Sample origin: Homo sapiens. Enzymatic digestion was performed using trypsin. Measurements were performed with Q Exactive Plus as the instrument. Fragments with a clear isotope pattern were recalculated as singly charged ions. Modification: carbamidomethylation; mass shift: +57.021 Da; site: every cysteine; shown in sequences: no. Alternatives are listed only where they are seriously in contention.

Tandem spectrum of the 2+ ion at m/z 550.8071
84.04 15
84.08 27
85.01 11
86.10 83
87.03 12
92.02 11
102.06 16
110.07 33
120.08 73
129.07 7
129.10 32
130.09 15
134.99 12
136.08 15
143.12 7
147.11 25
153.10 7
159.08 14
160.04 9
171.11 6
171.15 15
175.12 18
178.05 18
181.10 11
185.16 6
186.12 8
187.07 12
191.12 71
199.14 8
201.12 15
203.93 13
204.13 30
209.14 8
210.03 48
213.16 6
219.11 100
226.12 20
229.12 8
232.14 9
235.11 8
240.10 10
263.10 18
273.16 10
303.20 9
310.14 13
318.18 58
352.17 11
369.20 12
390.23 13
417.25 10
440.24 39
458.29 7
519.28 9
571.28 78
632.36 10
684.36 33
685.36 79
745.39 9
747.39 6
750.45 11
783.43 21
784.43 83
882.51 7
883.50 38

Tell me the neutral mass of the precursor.
With 1.00728 as the proton mass, (m/z − 1.00728) × 2 = 1099.600 Da.

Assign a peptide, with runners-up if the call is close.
{"AFVVLMAHGR": "99%"}

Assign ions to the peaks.
219.11: b2
86.10: immonium L/I
571.28: y5
120.08: immonium F
191.12: a2
318.18: b3
440.24: y4
110.07: immonium H
684.36: y6
783.43: y7
175.12: y1
171.15: internal VV-28
369.20: y3
352.17: y3-17
417.25: b4
232.14: y2
199.14: internal VV
882.51: y8
185.16: internal VL-28
213.16: internal VL

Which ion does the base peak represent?
m/z 219.11, ion b2, the first 2 residues (AF), charge 1+.

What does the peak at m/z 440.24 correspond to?
m/z 440.24 represents y4, namely the last 4 residues (AHGR), charge 1+.

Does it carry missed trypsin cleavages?
Missed cleavages: none.